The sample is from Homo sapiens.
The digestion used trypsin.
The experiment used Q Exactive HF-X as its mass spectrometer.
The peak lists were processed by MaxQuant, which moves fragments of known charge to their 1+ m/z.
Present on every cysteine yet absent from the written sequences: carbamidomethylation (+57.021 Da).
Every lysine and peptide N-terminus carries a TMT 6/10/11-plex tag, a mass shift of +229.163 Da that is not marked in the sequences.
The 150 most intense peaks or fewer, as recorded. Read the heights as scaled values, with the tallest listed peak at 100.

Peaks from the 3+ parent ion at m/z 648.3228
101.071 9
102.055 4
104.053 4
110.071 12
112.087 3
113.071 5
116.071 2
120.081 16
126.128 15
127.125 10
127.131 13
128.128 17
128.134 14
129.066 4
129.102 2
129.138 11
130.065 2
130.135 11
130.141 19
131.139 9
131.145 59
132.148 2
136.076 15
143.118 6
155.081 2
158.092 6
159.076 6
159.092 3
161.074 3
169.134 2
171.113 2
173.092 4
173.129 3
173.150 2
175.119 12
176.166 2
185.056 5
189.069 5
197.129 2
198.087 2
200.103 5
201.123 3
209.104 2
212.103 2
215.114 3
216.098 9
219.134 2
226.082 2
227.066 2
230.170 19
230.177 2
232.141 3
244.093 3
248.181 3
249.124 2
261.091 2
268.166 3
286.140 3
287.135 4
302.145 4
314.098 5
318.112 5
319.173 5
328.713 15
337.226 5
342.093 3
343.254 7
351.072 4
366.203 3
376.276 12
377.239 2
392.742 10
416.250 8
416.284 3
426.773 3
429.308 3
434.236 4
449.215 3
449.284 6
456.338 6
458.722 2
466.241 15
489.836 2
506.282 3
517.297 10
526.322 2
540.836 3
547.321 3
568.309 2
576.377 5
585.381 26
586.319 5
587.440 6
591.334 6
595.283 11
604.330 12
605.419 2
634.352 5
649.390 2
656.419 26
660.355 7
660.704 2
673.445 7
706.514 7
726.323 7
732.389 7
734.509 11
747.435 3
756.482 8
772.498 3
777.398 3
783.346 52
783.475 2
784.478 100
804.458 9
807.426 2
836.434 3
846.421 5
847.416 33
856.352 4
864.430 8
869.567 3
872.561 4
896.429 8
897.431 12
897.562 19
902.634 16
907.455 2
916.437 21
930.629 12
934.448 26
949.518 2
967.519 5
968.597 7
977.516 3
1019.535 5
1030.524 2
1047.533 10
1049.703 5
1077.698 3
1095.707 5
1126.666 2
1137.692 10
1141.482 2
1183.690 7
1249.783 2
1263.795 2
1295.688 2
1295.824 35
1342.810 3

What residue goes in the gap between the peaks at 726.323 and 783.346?
With a residue mass of 57.021, glycine (G) matches the gap of 57.023.

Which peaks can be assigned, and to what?
131.15 reporter ion
783.35 y7
847.42 b5
934.45 b6
916.44 b6-18
230.17 cleaved tag
130.14 reporter ion
128.13 reporter ion
120.08 immonium F
126.13 reporter ion
466.24 y4
128.13 reporter ion
127.13 reporter ion
604.33 b3
175.12 y1
595.28 y5
130.14 reporter ion
129.14 reporter ion
1047.53 b7
517.30 b2
127.13 reporter ion
101.07 immonium Q
131.14 reporter ion
416.25 b1
896.43 y8
732.39 b4
726.32 y6
158.09 y1-17
318.11 int(GME)
586.32 b3-18
1019.54 a7
319.17 y3
302.15 y3-17
102.06 immonium E
104.05 immonium M
232.14 y2
159.09 immonium W
112.09 immonium R-17
215.11 y2-17
449.22 y4-17
132.15 reporter ion 13C

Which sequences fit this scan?
WTSQDSLLGMEFSGR
ID confidence: near certain, 99%

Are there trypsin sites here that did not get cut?
The peptide contains none.